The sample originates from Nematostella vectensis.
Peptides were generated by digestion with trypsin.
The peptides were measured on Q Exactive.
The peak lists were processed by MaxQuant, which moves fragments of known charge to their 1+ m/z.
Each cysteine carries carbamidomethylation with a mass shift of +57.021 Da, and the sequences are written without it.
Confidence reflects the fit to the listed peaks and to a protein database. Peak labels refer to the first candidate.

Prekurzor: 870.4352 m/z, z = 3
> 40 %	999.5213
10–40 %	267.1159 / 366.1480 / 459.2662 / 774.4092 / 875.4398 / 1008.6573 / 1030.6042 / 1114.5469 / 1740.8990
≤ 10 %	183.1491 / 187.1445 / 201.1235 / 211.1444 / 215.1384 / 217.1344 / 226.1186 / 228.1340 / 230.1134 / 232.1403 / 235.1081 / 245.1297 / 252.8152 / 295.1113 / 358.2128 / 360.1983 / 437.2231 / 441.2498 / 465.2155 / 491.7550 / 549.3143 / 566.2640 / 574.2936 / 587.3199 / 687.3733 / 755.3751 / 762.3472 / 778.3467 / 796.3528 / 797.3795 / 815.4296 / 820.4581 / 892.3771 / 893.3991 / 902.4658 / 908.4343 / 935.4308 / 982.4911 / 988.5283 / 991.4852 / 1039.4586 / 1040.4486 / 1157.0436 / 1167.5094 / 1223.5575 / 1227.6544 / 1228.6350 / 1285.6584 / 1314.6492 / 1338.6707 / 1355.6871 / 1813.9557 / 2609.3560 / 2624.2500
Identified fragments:
m/z 232.1403: y2 +GR
m/z 360.1983: y3 +Q
m/z 459.2662: y4 +V
m/z 574.2936: y5 +D
m/z 687.3733: y6 +L
m/z 774.4092: y7 +S
m/z 902.4658: y8 +Q
m/z 999.5213: y9 +P
m/z 1114.5469: y10 +D
m/z 1355.6871: y12 +QI
m/z 1813.9557: y16
m/z 295.1113: b2 +MY
m/z 366.1480: b3 +A
m/z 465.2155: b4 +V
m/z 566.2640: b5 +T
m/z 796.3528: b7 +ET
m/z 893.3991: b8 +P
m/z 982.4911: y9-NH3
m/z 491.7550: y9-NH3 2+
m/z 1338.6707: y12-NH3
m/z 778.3467: b7-H2O
m/z 267.1159: a2
m/z 437.2231: a4
m/z 187.1445: internal LT-CO
m/z 201.1235: internal VT
m/z 215.1384: internal LT
m/z 217.1344: internal PF-CO
m/z 226.1186: internal PQ
m/z 228.1340: internal VQ
m/z 230.1134: internal TQ
m/z 235.1081: internal YA
m/z 245.1297: internal PF
m/z 358.2128: internal PFL
m/z 587.3199: internal PFLTQ
Shortlist: {"MYAVTETPFLTQIDPQSLDVQGR": "99%"}
Modifications: none
Chemical formula: C115H181N29O38S
Matched intensity: 65%
Bond coverage: 16 of 22
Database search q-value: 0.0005
Observed mass: 2608.284 Da
Residues whose order the peaks leave open: M1-Y2, E6-T7, F9-T11, Q12-I13, G22-R23